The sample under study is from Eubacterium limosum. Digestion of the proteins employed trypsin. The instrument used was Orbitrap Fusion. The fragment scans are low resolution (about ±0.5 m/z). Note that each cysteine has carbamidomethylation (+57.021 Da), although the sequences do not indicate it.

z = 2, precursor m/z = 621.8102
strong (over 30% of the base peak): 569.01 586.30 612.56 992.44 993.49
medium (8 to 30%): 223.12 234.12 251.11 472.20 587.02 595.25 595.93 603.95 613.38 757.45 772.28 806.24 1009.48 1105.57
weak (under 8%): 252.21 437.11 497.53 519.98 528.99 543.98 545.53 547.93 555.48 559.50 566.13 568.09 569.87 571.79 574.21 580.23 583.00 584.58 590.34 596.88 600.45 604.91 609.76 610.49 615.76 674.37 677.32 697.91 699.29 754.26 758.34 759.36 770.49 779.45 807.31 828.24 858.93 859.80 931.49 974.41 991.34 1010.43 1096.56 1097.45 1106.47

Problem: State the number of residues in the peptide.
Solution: 10 residues.

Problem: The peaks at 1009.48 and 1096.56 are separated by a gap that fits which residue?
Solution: The residue mass of serine (S) is 87.03, which matches the gap of 87.08.

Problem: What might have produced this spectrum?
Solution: HIWENVTESK
Certainty: 99%
Alternatives: none found

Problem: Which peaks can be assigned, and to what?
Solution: a2 223.12 | y2 234.12 | b2 251.11 | b3 437.11 | parent-H2O 2+ 612.56 | y6 677.32 | b6 779.45 | y7 806.24 | y7 isotope 807.31 | y8-H2O 974.41 | b8-H2O 991.34 | y8 992.44 | y8 isotope 993.49 | b8 1009.48 | b8 isotope 1010.43 | b9 1096.56 | b9 isotope 1097.45 | y9 1105.57 | y9 isotope 1106.47

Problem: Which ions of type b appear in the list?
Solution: b2, b3, b6, b8 and b9.

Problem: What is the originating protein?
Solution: ABC transporter substrate-binding protein (PTZ04_10060, A0ABT5URK6), residues 180 to 189; number of other genes with the same peptide: 2.